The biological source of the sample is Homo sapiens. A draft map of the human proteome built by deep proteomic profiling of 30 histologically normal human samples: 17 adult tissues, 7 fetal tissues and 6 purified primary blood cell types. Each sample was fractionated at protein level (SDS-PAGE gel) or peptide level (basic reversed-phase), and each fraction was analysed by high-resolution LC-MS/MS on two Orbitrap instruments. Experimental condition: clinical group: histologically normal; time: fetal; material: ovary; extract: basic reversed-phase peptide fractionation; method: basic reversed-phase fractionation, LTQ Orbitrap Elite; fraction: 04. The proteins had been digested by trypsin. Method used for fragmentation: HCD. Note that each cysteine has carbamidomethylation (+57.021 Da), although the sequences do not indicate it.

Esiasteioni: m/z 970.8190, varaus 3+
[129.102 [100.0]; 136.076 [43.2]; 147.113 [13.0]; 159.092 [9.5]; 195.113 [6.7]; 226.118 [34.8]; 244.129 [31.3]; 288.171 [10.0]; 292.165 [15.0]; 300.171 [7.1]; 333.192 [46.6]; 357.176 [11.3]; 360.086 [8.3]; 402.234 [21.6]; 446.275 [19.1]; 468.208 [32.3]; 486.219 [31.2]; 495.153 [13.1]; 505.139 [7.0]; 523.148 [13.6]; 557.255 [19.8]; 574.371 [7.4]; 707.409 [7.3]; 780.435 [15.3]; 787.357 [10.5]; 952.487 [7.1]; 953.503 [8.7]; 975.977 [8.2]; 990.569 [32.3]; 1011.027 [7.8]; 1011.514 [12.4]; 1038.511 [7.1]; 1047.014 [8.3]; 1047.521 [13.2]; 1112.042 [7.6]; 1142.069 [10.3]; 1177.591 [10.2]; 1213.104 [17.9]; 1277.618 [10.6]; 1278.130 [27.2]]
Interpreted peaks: 147.113 y1+ +K; 333.192 y2+ +W; 446.275 y3+ +I; 574.371 y4+ +K; 953.503 y15++; 1011.027 y16++ +D; 1142.069 y18++ +FD; 1177.591 y19++ +A; 1213.104 y20++ +A; 1277.618 y21++ +E; 357.176 b3+ +(+42.01)-ADK; 486.219 b4+ +E; 557.255 b5+ +A; 129.102 y1-H2O+; 468.208 b4-H2O+; 244.129 internal DK; 292.165 internal YK; 300.171 internal IW; 136.076 imm(Y); 159.092 imm(W); 1278.130 y21++ M+1
Sequence: (+42.01)-ADKEAAFDDAVEERVINEEYKIWK (90%)
Calculated monoisotopic mass: 2909.4083 Da | Precursor error: +9.2 ppm | Protein's organism: Homo sapiens | Neutral mass: 2909.435 Da | Residues the ladder does not order: A1-K3, F7-D8, A10-Y20